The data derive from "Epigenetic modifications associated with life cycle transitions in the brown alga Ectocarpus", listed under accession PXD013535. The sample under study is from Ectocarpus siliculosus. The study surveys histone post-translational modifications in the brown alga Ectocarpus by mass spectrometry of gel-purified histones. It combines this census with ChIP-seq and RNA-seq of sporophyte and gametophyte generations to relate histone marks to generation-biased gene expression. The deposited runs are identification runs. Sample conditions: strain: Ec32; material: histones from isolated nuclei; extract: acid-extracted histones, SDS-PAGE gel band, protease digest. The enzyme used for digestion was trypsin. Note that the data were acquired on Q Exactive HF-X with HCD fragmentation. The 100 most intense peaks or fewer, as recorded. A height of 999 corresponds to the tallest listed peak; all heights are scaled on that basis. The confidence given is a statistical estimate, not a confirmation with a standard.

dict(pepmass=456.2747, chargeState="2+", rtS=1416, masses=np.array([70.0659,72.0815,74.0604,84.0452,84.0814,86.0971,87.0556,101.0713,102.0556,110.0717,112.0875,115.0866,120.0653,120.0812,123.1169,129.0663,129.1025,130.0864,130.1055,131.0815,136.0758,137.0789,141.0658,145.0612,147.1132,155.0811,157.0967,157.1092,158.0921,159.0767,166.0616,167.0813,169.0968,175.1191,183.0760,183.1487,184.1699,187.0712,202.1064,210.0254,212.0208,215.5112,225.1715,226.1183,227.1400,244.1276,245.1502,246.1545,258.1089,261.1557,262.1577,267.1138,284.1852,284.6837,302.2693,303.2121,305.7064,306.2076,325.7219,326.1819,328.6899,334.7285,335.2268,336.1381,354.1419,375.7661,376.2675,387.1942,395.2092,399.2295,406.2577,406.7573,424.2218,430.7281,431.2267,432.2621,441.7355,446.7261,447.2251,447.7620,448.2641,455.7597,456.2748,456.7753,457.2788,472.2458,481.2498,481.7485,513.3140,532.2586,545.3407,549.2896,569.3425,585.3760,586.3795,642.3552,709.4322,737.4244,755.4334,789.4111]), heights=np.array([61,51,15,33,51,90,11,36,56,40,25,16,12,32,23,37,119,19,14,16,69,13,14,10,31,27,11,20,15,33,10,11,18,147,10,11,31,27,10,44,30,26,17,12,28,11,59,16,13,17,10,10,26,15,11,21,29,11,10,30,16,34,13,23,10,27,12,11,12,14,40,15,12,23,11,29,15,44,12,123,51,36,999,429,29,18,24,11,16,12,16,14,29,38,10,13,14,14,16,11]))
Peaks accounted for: 175.1191 (y1 +R) | 513.3140 (y5) | 642.3552 (y6 +E) | 755.4334 (y7 +L) | 399.2295 (b3 +RLE) | 569.3425 (b5 +VA) | 737.4244 (b7 +PA) | 157.1092 (y1-H2O) | 158.0921 (y1-NH3) | 326.1819 (y3-NH3) | 709.4322 (a7) | 447.7620 (precursor-NH3 2+) | 456.2748 (precursor 2+) | 70.0659 (imm. P) | 72.0815 (imm. V) | 84.0452 (imm. E-H2O) | 86.0971 (imm. L/I) | 102.0556 (imm. E) | 112.0875 (imm. R-NH3) | 448.2641 (precursor-NH3 2+ M+1) | 456.7753 (precursor 2+ M+1) | 457.2788 (precursor 2+ M+2)
Possible peptides:
1) RLEVAPAR: firm, 99%
PTMs: none
Elemental formula: C39H70N14O11
Calculated mass: 910.5348 Da
Mass error: -0.0 ppm
Stretches of unproven order: V4-A5, P6-A7